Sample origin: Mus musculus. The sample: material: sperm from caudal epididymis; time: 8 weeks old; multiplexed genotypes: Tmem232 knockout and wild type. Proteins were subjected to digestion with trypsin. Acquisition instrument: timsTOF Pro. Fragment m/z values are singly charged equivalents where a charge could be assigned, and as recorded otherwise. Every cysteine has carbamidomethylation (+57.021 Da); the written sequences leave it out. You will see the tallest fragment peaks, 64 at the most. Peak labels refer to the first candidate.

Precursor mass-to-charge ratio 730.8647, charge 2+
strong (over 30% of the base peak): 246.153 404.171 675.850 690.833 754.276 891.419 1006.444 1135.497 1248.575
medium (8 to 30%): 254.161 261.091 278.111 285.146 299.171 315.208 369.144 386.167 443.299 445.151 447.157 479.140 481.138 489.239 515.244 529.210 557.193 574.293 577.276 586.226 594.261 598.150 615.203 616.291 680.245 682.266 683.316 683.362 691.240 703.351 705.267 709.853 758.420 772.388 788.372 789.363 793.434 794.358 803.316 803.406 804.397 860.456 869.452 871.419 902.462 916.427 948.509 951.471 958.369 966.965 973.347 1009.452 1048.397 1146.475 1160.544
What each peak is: {"246.153": "y2 +AR", "489.239": "y4 +NE", "804.397": "y7 +EVS", "891.419": "y8 +S", "1006.444": "y9 +D", "1135.497": "y10 +E", "1248.575": "y11 +L"}
Hits:
  VILEDSEVSNEAR (prob. 99%)
Monoisotopic mass: 1459.7155 Da
Cleavages seen: 7 of 12
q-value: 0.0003
From protein: Testis-expressed protein 13A (Tex13a, A2AFS9)
Location: 52-64
Precursor neutral mass: 1459.715 Da
Order not fixed by the main ion series: V1-I2, E7-S9, N10-E11, A12-R13